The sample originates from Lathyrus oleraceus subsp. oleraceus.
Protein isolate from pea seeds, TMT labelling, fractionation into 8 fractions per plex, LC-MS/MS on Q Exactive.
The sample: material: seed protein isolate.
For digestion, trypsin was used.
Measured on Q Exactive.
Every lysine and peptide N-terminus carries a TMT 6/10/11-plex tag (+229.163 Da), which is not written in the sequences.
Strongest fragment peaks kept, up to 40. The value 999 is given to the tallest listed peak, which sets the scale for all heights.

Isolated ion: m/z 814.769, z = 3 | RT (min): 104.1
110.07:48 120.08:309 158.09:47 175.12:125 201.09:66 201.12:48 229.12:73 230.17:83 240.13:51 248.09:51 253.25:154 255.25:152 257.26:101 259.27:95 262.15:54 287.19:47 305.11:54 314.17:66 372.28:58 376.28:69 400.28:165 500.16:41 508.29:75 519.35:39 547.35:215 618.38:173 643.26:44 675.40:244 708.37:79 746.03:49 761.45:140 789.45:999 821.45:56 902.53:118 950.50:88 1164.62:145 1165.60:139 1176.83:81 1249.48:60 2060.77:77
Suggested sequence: GIFAGNIFDLGSAELAEVFSR
Conf.: 0.99
Alternatives: nothing close
Calculated mass: 2441.2794 Da
Explained intensity: 74%
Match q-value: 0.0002
Protein match: Damage-control phosphatase ARMT1-like metal-binding domain-containing protein (KIW84_063540, A0A9D4WA49)
Protein's organism: Pisum sativum
Neutral mass: 2441.285 Da
Residues whose order the peaks leave open: F8-D9, L10-A13, A16-E17, V18-F19
Assignments:
mz,ion
120.08,Imm-F
158.09,y1-NH3
175.12,y1
201.09,internal AE
201.12,internal DL-CO
229.12,internal DL
230.17,whole tag
262.15,y2
287.19,b1
314.17,internal AEL
372.28,a2
400.28,b2
508.29,y4
519.35,a3
547.35,b3
618.38,b4
675.40,b5
708.37,y6
761.45,a6
789.45,b6
821.45,y7
902.53,b7
950.50,y8
1164.62,b9